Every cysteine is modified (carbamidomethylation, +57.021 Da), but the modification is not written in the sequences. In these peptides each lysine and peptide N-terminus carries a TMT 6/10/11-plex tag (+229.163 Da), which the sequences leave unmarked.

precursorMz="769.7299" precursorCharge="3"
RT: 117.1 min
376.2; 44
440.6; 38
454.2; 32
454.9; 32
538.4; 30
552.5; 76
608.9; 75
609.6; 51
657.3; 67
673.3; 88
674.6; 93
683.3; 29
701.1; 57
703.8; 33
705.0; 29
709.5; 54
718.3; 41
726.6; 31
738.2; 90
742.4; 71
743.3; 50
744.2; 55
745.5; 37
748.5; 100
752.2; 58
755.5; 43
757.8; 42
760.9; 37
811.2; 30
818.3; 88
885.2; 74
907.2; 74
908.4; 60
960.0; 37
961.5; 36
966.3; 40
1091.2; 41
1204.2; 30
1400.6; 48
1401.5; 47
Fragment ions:
454.2 → b6++
552.5 → b8++
608.9 → b9++
657.3 → b4
673.3 → y5
674.6 → b10++
701.1 → y12++
718.3 → b11++
744.2 → y6
818.3 → b13++
907.2 → b6
1400.6 → y12
1401.5 → y12 isotope
Rank 1: SEPNLHPVLMSEAPWNTR
Certainty: 90%
Modifications: only the fixed ones | Molecular formula: C99[13C]4H160N27[15N]O30S | Precursor mass error: -0.1 ppm | Share of listed intensity explained: 40% | Cleavages seen: 8 of 17 | Protein match: Actin-like protein 6B (ACTL6B, O94805) | Protein positions: 110-127 | Protein's organism: Homo sapiens | Neutral mass: 2306.168 Da | Order not shown by the fragments: S1-N4, L5-H6, P7-V8, P14-R18

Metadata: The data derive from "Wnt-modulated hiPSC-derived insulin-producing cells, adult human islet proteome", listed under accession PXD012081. organism=Homo sapiens. Experimental condition: run type: fraction series; material: hiPSC-derived pancreatic endocrine cells and adult pancreatic islets (mixed in TMT pool); extract: basic pH reversed-phase peptide fraction. For digestion, trypsin was used. Spectra were recorded on Orbitrap Fusion using CID fragmentation. Fragment tolerance: 0.5 m/z.